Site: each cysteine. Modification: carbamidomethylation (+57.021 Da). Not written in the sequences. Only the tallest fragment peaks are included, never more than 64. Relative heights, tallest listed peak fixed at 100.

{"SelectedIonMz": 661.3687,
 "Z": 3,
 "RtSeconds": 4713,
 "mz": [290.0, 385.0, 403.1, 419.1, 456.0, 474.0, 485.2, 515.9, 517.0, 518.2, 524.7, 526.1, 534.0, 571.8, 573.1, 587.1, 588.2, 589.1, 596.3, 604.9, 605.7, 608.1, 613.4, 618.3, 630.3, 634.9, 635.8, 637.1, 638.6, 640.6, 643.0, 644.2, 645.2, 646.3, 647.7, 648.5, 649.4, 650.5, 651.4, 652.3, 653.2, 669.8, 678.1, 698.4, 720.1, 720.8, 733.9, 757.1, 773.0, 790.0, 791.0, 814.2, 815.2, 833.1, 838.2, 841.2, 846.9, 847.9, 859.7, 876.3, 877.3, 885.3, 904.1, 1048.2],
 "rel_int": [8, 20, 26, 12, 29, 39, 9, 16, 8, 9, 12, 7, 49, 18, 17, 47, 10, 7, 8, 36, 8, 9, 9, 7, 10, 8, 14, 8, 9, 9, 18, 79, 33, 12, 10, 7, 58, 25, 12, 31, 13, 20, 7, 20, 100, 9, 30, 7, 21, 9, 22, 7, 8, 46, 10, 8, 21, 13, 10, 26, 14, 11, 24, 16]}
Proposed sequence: VIGDTSGPILGTNLGALLDR
Posterior probability: 99%
Chemical formula: C86H148N24O29 | Monoisotopic mass: 1981.0844 Da | Mass error: -0.1 ppm | Backbone bonds with an ion: 11 of 19 | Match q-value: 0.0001 | Observed mass: 1981.084 Da | Order taken from the database: V1-I2, G3-D4, T5-S6, P8-I9, L10-N13, D19-R20
Identified fragments: y2 at 290.0, b4 at 385.0, y3 at 403.1, y11++ at 571.8, b6 at 573.1, y5 at 587.1, y5 M+1 at 588.2, b13++ at 613.4, b7 at 630.3, y6 at 644.2, y6 M+1 at 645.2, b14++ at 669.8, b15++ at 698.4, b16++ at 733.9, b18++ at 846.9, y18++ at 885.3

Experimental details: The protease used was trypsin. Fragmented by CID. MS2 resolution: low (0.5 m/z tolerance).